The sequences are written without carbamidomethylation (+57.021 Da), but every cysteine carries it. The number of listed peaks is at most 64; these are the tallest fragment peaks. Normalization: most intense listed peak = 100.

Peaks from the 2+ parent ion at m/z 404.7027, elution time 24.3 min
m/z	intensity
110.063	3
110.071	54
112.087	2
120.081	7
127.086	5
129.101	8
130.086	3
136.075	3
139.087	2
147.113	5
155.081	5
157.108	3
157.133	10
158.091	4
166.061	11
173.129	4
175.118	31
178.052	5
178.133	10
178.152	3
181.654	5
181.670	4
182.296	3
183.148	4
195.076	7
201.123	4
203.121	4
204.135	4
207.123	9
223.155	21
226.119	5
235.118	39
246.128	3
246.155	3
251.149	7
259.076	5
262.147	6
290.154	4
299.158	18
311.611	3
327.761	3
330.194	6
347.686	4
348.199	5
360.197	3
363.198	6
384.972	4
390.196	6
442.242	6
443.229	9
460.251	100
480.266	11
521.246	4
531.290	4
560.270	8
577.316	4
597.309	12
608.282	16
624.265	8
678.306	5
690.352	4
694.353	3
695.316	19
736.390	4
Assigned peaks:
- y1, 175.118
- y4, 521.246
- y5, 608.282
- y6, 695.316
- b2, 201.123
- y1-H2O, 157.108
- y1-NH3, 158.091
- a2, 173.129
- immonium R-NH3, 112.087
Best match: LSSSQMR
Certainty: 90%
Competing matches: none found
Calculated monoisotopic mass: 807.3909 Da | Intensity explained: 15% | Backbone bonds with an ion: 4 of 6 | Protein: Peptide synthetase MbtE (Peptide synthase) (mbtE, I6Y0L1) | Precursor neutral mass: 807.391 Da | Order not shown by the fragments: S4-M6

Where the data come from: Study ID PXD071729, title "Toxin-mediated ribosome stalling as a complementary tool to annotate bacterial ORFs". Organism: Mycobacterium tuberculosis H37Rv. Peptides were generated by digestion with trypsin. Acquisition instrument: Orbitrap Eclipse.